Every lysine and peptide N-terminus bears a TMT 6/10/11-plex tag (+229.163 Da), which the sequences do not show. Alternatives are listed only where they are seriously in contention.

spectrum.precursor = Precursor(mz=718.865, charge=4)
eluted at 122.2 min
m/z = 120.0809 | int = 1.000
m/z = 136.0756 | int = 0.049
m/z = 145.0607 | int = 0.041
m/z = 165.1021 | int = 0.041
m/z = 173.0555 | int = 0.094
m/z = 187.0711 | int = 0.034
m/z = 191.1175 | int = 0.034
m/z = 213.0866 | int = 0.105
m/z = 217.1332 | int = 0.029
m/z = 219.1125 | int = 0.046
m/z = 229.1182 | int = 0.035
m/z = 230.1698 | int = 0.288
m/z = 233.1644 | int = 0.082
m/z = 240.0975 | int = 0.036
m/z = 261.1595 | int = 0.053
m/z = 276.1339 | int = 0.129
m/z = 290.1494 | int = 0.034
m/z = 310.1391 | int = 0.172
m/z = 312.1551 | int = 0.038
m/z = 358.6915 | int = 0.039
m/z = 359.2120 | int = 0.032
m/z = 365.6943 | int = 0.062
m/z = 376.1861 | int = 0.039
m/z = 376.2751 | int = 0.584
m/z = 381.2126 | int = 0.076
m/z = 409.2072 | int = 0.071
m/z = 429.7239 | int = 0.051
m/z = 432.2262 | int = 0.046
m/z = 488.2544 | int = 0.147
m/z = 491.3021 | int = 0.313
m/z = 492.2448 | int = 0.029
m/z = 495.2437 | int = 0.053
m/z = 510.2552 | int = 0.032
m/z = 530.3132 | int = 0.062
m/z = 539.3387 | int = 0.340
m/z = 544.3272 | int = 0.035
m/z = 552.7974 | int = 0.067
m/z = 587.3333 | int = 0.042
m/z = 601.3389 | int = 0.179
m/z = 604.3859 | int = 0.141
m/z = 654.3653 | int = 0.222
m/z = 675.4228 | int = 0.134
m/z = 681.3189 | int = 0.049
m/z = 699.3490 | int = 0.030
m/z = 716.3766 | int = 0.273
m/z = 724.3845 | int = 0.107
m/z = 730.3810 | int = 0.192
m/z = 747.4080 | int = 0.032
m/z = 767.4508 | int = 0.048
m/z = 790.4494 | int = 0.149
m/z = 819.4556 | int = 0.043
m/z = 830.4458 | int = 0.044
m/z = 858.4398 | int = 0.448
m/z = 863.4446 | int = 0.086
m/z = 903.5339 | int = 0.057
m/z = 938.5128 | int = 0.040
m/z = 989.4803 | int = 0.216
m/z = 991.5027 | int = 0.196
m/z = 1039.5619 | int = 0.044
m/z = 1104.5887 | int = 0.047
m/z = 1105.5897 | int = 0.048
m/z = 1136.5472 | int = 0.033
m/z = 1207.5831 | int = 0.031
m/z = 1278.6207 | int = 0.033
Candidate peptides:
1. EEIEQMFAAFPPDVTGNLDYK (confident)
Formula: C125[13C]8H200N26[15N]2O40S; Bonds covered: 16 of 20; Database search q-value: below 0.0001; Neutral mass: 2871.431 Da
Marked peaks:
mz,ion
120.0809,immonium F
136.0756,immonium Y
191.1175,int. FA-CO
213.0866,int. PD
219.1125,int. FA
229.1182,int. LD
230.1698,whole tag
290.1494,int. FAA
310.1391,int. PPD
312.1551,int. PDV
359.2120,b1
376.2751,y1
409.2072,int. PPDV
488.2544,b2
510.2552,int. PPDVT
539.3387,y2
601.3389,b3
654.3653,y3
724.3845,y11(2+)
730.3810,b4
767.4508,y4
830.4458,a5
858.4398,b5
938.5128,y6
989.4803,b6
1039.5619,y7
1136.5472,b7
1207.5831,b8
1278.6207,b9

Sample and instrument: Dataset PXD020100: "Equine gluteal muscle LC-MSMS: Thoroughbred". The sample was sourced from Equus caballus. Snap-frozen gluteus medius lysed in RIPA with protease inhibitors, FASP trypsin digestion, TMT11 labelling, fractionation, 125 min PepMap RSLC nanoLC, Q Exactive HF-X, top-20 HCD (120k MS1, 45k MS2). The sample: strain: Thoroughbred; material: gluteus medius muscle; mixed groups: 5 RER-susceptible and 5 control horses in one TMT11 multiplex. Protein digestion was performed with trypsin.